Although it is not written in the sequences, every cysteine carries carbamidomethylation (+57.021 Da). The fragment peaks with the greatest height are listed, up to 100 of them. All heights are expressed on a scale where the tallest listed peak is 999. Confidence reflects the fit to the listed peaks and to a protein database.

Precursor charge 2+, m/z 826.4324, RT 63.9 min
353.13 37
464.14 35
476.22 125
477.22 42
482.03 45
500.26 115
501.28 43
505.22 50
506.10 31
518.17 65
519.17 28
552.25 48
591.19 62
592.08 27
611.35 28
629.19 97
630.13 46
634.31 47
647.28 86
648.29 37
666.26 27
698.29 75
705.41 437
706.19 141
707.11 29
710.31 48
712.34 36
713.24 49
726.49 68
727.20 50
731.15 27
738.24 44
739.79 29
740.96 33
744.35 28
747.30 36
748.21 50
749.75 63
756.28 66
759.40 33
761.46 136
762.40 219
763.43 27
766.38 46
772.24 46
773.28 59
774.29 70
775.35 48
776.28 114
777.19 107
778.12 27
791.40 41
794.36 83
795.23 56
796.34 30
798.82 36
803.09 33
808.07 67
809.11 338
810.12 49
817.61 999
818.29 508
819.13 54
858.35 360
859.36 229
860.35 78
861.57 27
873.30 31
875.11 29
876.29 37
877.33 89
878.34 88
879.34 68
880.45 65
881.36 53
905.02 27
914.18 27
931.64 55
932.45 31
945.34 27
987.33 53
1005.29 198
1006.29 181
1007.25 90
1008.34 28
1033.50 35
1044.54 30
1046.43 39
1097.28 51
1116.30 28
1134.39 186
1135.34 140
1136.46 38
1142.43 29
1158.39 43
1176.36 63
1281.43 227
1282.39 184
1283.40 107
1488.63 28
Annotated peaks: y4 (476.22) | y5 (591.19) | y7 (761.46) | y8 (858.35) | y9 (1005.29) | y10 (1134.39) | y11 (1281.43) | y12^2 (705.41) | y13^2 (762.40) | b4 (518.17) | b5 (647.28) | b6 (794.36) | b10 (1176.36) | y9-H2O (987.33) | b3-H2O (353.13) | b4-H2O (500.26) | b5-H2O (629.19) | b6-H2O (776.28) | b7-H2O (873.30) | b8-NH3 (945.34) | b9-NH3 (1044.54) | b13-NH3 (1488.63) | a6 (766.38) | precursor-H2O^2 (817.61) | precursor-NH3^2 (818.29) | y4 13C (477.22) | b4 13C (519.17) | y5 13C (592.08) | b5 13C (648.29) | y8 13C (859.36) | y10 13C (1135.34) | y11 13C (1282.39)
Proposed sequence: EIKFEFPAVDTLDK
P(correct): 99%
Could also be: none close
PTMs: none | Elemental formula: C77H118N16O24 | Theoretical neutral mass: 1650.8505 Da | Explained intensity: 57% | Neutral mass: 1650.850 Da

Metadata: The enzyme used for digestion was trypsin. Fragment ions were generated by CID. Low-resolution MS/MS; allow 0.5 m/z on fragment masses.